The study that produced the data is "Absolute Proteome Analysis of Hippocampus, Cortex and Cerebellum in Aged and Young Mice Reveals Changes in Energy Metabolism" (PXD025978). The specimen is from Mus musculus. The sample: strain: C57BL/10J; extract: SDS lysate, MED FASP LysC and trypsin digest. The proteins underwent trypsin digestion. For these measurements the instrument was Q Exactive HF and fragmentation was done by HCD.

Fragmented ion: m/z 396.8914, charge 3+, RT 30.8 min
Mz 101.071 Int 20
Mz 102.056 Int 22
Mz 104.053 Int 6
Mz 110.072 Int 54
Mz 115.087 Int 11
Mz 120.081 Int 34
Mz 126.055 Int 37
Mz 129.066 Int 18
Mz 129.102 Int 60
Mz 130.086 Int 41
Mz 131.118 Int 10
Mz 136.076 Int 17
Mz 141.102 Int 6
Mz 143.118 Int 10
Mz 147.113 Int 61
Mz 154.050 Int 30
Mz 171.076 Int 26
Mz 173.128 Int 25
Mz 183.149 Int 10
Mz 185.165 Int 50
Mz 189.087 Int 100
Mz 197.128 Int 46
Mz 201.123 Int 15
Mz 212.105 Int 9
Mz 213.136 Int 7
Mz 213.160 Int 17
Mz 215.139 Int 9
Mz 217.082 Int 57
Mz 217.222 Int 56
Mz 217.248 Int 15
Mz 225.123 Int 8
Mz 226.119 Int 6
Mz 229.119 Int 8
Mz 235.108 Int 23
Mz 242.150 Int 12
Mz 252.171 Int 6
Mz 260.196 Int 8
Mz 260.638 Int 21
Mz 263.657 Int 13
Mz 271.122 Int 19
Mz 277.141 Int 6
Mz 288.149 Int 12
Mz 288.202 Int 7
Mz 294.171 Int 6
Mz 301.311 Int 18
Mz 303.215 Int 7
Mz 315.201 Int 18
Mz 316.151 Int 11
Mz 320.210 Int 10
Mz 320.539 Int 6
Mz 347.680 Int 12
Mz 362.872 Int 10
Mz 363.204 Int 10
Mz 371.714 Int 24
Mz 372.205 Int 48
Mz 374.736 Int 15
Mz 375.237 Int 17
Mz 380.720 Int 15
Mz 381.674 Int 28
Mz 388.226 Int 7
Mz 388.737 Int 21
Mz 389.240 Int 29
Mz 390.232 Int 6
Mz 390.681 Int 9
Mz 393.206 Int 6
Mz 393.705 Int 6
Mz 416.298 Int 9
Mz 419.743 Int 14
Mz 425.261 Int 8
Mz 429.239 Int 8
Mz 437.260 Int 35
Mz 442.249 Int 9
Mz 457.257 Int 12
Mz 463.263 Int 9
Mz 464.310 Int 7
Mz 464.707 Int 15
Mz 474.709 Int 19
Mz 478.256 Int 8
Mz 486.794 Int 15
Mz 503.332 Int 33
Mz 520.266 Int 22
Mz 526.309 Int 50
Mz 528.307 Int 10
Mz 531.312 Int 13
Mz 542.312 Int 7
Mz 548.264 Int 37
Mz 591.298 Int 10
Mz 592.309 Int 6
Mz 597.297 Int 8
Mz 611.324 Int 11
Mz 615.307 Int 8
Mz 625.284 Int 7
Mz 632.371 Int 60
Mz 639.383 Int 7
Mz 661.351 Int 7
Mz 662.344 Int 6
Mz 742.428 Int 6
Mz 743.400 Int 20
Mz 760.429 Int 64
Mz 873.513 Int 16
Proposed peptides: {"SEVLQESIRK": "99%"}
Modified residues: none
Residues the ladder does not order: S1-E2
Matched peaks:
m/z 101.071: imm(Q)
m/z 102.056: imm(E)
m/z 129.102: y1-H2O
m/z 130.086: y1-NH3
m/z 147.113: y1
m/z 189.087: a2
m/z 217.082: b2
m/z 252.171: y4²⁺
m/z 303.215: y2
m/z 316.151: b3
m/z 371.714: y6-H2O²⁺
m/z 372.205: y6-NH3²⁺
m/z 380.720: y6²⁺
m/z 416.298: y3
m/z 429.239: b4
m/z 437.260: y7²⁺
m/z 486.794: y8²⁺
m/z 503.332: y4
m/z 542.312: y9-H2O²⁺
m/z 632.371: y5
m/z 742.428: y6-H2O
m/z 743.400: y6-NH3
m/z 760.429: y6
m/z 873.513: y7